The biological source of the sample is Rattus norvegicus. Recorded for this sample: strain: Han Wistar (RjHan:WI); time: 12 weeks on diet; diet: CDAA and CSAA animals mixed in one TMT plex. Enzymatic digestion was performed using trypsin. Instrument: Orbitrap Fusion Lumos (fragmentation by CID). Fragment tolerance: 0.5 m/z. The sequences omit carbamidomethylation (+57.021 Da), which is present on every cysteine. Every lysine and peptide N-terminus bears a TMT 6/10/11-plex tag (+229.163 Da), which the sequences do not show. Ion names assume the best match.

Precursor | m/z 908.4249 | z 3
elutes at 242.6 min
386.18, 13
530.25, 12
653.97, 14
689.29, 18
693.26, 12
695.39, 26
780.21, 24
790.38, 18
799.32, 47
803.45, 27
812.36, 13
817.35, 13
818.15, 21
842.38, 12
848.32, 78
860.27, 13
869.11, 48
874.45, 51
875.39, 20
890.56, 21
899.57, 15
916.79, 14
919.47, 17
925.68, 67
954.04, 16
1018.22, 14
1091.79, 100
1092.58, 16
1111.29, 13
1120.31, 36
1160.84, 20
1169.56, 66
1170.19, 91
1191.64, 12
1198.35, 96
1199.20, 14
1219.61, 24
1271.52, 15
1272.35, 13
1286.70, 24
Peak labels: 386.18: y3; 689.29: y6; 817.35: y7; 874.45: y8; 790.38: b5; 919.47: b6; 1219.61: b9; 653.97: b10 2+; 812.36: b13 2+; 869.11: b14 2+; 925.68: b15 2+; 954.04: b16 2+; 1018.22: b17 2+; 1091.79: b18 2+; 1120.31: b19 2+; 1169.56: b20 2+; 1198.35: b21 2+; 1271.52: b22 2+; 799.32: y7-H2O; 695.39: b11-H2O 2+; 803.45: b13-H2O 2+; 1111.29: b19-H2O 2+; 875.39: y8 M+1
Peptide call: MTEAQEDGQSTSELIGQFGVGFY
ID confidence: 0.90
Modifications: only the fixed ones
Formula: C116[13C]4H180N27[15N]O42S
Theoretical neutral mass: 2722.2635 Da
Bonds covered: 14 of 22
From protein: Endoplasmin (Hsp90b1, Q66HD0)
Protein positions: 178-200
Organism: Rattus norvegicus
Specificity: one end was not made by the enzyme